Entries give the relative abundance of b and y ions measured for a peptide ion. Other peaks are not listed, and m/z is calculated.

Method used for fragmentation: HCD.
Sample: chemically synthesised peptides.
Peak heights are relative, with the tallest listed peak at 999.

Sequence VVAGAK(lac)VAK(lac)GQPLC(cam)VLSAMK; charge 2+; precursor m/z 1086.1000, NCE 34
147.113 58 y1
270.181 77 b3
278.153 53 y2
327.203 65 b4
398.240 378 b5
513.303 999 b10^2
598.356 257 b6
697.424 162 b7
768.461 28 b8

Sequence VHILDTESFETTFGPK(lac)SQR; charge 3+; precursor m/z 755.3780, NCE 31
175.119 431 y1
237.135 370 b2
303.178 101 y2
340.192 80 b6^2
344.193 378 y5^2
350.219 302 b3
372.704 198 y6^2
390.210 329 y3
446.238 143 y7^2
463.303 99 b4
496.762 45 y8^2
578.330 103 b5
586.285 51 b10^2
590.326 67 y4
636.809 48 b11^2
679.377 63 b6
687.378 658 y5
728.857 21 y12^2
744.400 999 y6
808.420 164 b7
891.468 484 y7
895.452 209 b8
901.416 21 y15^2
992.516 110 y8
1042.520 117 b9
1093.564 150 y9
1171.563 107 b10
1222.606 15 y10

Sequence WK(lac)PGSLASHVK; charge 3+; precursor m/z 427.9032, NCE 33
147.113 296 y1
192.124 32 y3^2
235.640 48 y4^2
246.181 208 y2
271.158 84 y5^2
327.700 25 y6^2
383.240 236 y3
387.203 999 b2
448.253 141 y9^2
470.272 528 y4
484.255 16 b3
541.309 946 y5
628.309 163 b5
654.393 149 y6
741.425 164 y7
798.447 344 y8
895.500 66 y9

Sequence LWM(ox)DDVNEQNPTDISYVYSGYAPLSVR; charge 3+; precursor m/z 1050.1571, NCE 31
175.119 116 y1
286.182 124 y5^2
300.171 37 b2
447.206 85 b3
474.303 68 y4
562.233 207 b4
571.356 694 y5
642.393 333 y6
776.328 155 b6
805.457 269 y7
862.478 417 y8
949.510 631 y9
1112.573 999 y10
1211.642 232 y11
1261.515 226 b10
1374.705 57 y12

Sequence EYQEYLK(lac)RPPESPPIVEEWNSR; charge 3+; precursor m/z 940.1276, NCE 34
175.119 705 y1
262.151 97 y2
293.113 220 b2
376.194 84 y3
421.172 355 b3
550.214 140 b4
562.273 342 y4
565.285 131 y9^2
613.812 805 y10^2
691.316 399 y5
770.376 79 y13^2
818.902 578 y14^2
820.358 506 y6
896.952 702 y15^2
919.427 716 y7
997.010 810 y16^2
1032.511 228 y8
1053.553 843 y17^2
1129.564 892 y9
1135.084 874 y18^2
1182.579 238 b8
1199.605 696 y19^2
1226.616 999 y10
1263.635 261 y20^2
1313.648 430 y11
1505.727 156 b11
1539.744 237 y13
1592.759 135 b12
1636.797 434 y14

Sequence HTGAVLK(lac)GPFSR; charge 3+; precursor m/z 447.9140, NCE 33
175.119 113 y1
239.114 184 b2
253.640 115 y4^2
262.151 87 y2
282.150 12 y5^2
296.135 30 b3
367.172 287 b4
382.208 23 y6^2
390.224 5 b7^2
409.219 184 y3
418.735 4 b8^2
438.751 5 y7^2
466.241 400 b5
506.272 359 y4
563.294 999 y5
579.325 208 b6
584.311 16 b11^2
763.410 309 y6
779.441 12 b7
836.462 10 b8
876.494 51 y7

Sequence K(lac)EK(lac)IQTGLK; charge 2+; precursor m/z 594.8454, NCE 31
147.113 808 y1
260.197 243 y2
317.218 298 y3
330.166 400 b2
418.266 451 y4
430.266 32 y7^2
530.282 937 b3
643.366 322 b4
659.409 854 y6
859.525 999 y7
872.472 8 b6
929.494 59 b7
988.567 763 y8
1042.578 17 b8

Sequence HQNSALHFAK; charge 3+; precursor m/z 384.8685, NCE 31
147.113 816 y1
183.113 39 y3^2
190.587 9 b3^2
218.150 311 y2
234.104 443 b4^2
251.642 763 y4^2
266.125 412 b2
269.622 64 b5^2
308.184 245 y5^2
326.164 15 b6^2
343.703 42 y6^2
365.218 709 y3
380.168 265 b3
387.219 55 y7^2
394.694 962 b7^2
444.240 51 y8^2
467.200 649 b4
468.228 499 b8^2
502.277 999 y4
503.746 215 b9^2
508.270 25 y9^2
538.237 614 b5
615.361 388 y5
651.321 604 b6
686.398 139 y6
773.430 46 y7
788.380 85 b7
887.473 11 y8
1006.485 5 b9

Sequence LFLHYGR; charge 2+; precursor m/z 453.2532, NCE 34
175.119 558 y1
232.140 166 y2
261.160 325 b2
266.635 999 y4^2
323.177 274 y5^2
395.204 656 y3
396.711 181 y6^2
532.263 953 y4
645.347 878 y5
792.415 337 y6

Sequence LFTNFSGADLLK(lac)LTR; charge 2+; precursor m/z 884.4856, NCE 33
175.119 139 y1
261.160 260 b2
276.167 107 y2
362.207 68 b3
389.251 181 y3
476.250 51 b4
589.367 176 y4
623.319 61 b5
702.451 160 y5
710.351 8 b6
815.535 314 y6
930.562 269 y7
1001.599 158 y8
1058.620 633 y9
1066.520 56 b10
1145.652 999 y10
1292.721 372 y11
1406.764 200 y12
1492.805 14 b13
1507.812 213 y13

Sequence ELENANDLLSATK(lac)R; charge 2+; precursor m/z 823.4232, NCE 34
175.119 254 y1
243.134 196 b2
372.177 65 b3
375.235 105 y2
476.283 214 y3
547.320 250 y4
557.257 70 b5
634.352 999 y5
747.436 746 y6
860.520 374 y7
975.547 430 y8
1089.590 812 y9
1160.627 335 y10
1274.670 377 y11
1403.713 157 y12